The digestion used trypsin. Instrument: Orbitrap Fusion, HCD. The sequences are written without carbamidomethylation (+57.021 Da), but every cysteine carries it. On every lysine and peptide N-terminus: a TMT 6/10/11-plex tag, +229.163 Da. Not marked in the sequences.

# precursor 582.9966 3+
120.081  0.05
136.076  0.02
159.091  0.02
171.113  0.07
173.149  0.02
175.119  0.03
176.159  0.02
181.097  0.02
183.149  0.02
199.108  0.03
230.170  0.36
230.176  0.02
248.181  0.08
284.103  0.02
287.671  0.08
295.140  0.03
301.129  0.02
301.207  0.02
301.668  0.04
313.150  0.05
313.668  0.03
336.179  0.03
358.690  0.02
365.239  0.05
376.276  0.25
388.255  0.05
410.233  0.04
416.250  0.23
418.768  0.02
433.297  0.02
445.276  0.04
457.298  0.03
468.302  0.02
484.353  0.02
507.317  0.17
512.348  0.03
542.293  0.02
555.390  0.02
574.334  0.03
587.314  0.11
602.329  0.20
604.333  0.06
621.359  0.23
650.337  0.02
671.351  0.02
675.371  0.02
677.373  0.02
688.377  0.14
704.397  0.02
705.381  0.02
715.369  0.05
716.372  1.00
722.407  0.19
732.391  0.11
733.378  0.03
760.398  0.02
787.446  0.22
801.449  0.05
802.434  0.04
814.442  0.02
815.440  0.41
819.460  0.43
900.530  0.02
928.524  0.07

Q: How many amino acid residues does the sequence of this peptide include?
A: A total of 10 residues.

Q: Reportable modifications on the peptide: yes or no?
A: None to report.

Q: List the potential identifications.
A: WWNVLPTNMK, confident

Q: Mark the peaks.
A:
159.091,imm W
171.113,internal PT-CO
181.097,internal PT-H2O
199.108,internal PT
230.170,cleaved tag
295.140,internal PTN-H2O
301.129,internal WN
313.150,internal PTN
376.276,y1
388.255,a1
410.233,y5^2
416.250,b1
507.317,y2
574.334,a2
602.329,b2
604.333,y3-NH3
621.359,y3
688.377,a3
704.397,y4-H2O
705.381,y4-NH3
716.372,b3
722.407,y4
787.446,a4
801.449,y5-H2O
802.434,y5-NH3
815.440,b4
819.460,y5
900.530,a5
928.524,b5

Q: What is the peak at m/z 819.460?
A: The signal at m/z 819.460 corresponds to y5, namely the last 5 residues (PTNMK), charge 1+.

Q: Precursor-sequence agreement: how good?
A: Calculation gives m/z 582.9970, hence an error of -0.7 ppm.